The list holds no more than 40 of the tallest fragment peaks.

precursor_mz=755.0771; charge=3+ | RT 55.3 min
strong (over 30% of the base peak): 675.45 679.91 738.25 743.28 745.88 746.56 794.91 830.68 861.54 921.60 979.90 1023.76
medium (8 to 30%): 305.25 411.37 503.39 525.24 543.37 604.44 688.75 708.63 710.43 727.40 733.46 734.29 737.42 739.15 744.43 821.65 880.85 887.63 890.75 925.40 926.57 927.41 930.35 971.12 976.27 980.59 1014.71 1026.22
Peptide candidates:
1) QADGAVLATYGETVVLATVVSAK: 0.90
Chemical formula: C100H167N25O34; Calculated monoisotopic mass: 2262.2107 Da; Matched intensity: 57%; Bonds covered: 8 of 22
Peak identities: b20^2 = 979.90, b19-H2O^2 = 921.60, y17^2 = 861.54, b21^2 = 1023.76, b16^2 = 794.91, b14-H2O^2 = 679.91, b17^2 = 830.68, b15^2 = 738.25, y7 = 675.45, b20-H2O^2 = 971.12, y6 = 604.44, y3 = 305.25, b17-H2O^2 = 821.65, y9 = 887.63, b14^2 = 688.75, b6-NH3 = 525.24, b21-H2O^2 = 1014.71, y5 = 503.39

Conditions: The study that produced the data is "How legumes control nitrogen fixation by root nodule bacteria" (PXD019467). Biological source: Rhizobium johnstonii 3841. Protein digestion was performed with trypsin. Instrument: LTQ Orbitrap, CID. The fragment scans are low resolution (about ±0.5 m/z).